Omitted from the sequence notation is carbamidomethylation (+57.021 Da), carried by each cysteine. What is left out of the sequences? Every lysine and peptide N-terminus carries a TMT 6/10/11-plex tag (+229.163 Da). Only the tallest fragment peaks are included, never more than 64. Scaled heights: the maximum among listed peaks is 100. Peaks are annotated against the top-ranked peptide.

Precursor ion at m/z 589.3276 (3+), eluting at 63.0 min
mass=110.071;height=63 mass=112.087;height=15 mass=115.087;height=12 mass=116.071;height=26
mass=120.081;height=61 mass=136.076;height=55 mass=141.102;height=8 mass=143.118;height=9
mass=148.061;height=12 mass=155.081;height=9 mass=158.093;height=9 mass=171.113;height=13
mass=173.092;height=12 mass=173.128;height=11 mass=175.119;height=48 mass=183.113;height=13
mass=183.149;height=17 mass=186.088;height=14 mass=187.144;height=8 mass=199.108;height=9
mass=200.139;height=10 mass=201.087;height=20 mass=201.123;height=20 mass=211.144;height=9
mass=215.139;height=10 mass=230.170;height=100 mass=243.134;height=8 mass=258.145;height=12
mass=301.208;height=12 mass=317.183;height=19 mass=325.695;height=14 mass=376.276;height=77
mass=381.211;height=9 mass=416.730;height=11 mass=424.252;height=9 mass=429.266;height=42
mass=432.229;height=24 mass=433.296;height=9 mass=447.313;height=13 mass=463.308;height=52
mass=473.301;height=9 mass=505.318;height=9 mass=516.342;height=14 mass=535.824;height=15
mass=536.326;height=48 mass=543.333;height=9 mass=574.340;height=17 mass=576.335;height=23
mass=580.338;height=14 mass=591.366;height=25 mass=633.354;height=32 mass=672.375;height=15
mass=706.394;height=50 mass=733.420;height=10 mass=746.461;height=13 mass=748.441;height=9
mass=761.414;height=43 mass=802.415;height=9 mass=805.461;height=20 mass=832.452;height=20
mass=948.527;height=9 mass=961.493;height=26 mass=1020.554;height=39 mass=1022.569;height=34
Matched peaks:
y1+	376.276
y2+	463.308
y3+	591.366
y4+	706.394
y5+	805.461
b1+	301.208
b2+	429.266
b3+	576.335
b4+	633.354
b5+	761.414
b6+	832.452
b7+	961.493
y3-NH3+	574.340
a5+	733.420
Imm-F	120.081
whole tag	230.170
Likeliest peptide: AQFGQAEVDQSK [fairly high, 90%]
Modifications: only the fixed ones
Monoisotopic mass: 1764.9412 Da
Share of listed intensity explained: 43%
Backbone bonds with an ion: 11 of 11
Measured neutral mass: 1764.961 Da
Order not fixed by the main ion series: none

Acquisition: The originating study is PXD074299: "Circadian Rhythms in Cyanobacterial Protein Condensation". The sample is from Synechococcus elongatus PCC 7942 = FACHB-805. The study asks how the circadian clock controls glycogen metabolism in the cyanobacterium Synechococcus elongatus PCC 7942, focusing on rhythmic condensation of glycogen synthase GlgA. Cells collected at dawn and dusk were separated into insoluble pellet and soluble supernatant fractions, and their proteomes were compared by TMT-labelled quantitative proteomics. Recorded for this sample: strain: PCC 7942; time: dawn; extract: insoluble pellet fraction. Cleavage enzyme: trypsin. Recorded with HCD fragmentation (instrument: Orbitrap Fusion Lumos).